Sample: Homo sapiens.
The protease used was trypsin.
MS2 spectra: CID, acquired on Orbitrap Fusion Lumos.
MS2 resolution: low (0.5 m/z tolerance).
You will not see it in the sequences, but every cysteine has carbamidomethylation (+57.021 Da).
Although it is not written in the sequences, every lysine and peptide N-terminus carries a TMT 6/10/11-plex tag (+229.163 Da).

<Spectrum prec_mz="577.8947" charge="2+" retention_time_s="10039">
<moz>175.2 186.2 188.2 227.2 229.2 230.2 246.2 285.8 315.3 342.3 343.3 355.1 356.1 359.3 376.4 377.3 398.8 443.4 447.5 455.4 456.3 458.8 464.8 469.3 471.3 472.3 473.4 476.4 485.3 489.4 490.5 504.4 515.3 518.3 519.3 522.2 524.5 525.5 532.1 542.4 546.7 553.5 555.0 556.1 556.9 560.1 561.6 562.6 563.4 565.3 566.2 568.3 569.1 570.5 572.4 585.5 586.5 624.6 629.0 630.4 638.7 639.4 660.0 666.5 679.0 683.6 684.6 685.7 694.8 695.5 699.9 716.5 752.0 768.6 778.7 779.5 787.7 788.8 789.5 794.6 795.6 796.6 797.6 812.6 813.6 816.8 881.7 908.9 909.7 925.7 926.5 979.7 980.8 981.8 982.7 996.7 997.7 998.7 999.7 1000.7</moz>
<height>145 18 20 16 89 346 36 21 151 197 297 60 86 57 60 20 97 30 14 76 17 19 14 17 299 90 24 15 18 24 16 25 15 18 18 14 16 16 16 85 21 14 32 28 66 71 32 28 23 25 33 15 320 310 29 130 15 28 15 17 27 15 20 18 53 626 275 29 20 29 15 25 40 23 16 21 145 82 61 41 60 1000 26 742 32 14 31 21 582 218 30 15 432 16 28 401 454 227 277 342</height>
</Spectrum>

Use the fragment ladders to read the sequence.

With m/z 577.8947 and charge 2+, the precursor has a neutral mass of 1153.775 Da.

y series, reading in from the C-terminus, initial value water plus a proton (19.018):
y1 175.2: +156.2 = R
y2 246.2: +71.0 = A
y3 359.3: +113.1 = L/I
y5 585.5: +226.2 = tentatively E + P, or L/I + L/I, order unknown
y6 684.6: +99.1 = V
y7 812.6: +128.0 = Q
Last y ion to whole peptide (MH+): 342.2 = L/I with the terminal +229.16

With a proton (1.007) as the starting point, the b ladder from the N-terminus reads:
b1 343.3: +342.3 = L/I with the terminal +229.16
b2 471.3: +128.0 = Q
b3 570.5: +99.2 = V
b4 683.6: +113.1 = L/I
b5 796.6: +113.0 = L/I
b6 909.7: +113.1 = L/I
b7 980.8: +71.1 = A
Remainder from the last b ion to MH+ minus water: 156.0 = R

The matching sequence is LQVLLLAR, which has a calculated mass of 1153.775 Da. The masses do not tell L from I, so that choice is not read from the ladders.

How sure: firm, 99%
Annotation: [(175.2, "y1"), (229.2, "y2-17"), (246.2, "y2"), (315.3, "a1"), (342.3, "y3-17"), (343.3, "b1"), (359.3, "y3"), (443.4, "a2"), (455.4, "y4-17"), (456.3, "y4-17 M+1"), (471.3, "b2"), (542.4, "a3"), (569.1, "precursor-18(2+)"), (570.5, "b3"), (585.5, "y5"), (586.5, "y5 M+1"), (683.6, "b4"), (684.6, "y6"), (685.7, "y6 M+1"), (768.6, "a5"), (794.6, "y7-18"), (795.6, "y7-17"), (796.6, "b5"), (797.6, "b5 M+1"), (812.6, "y7"), (813.6, "y7 M+1"), (881.7, "a6"), (909.7, "b6"), (980.8, "b7"), (981.8, "b7 M+1")]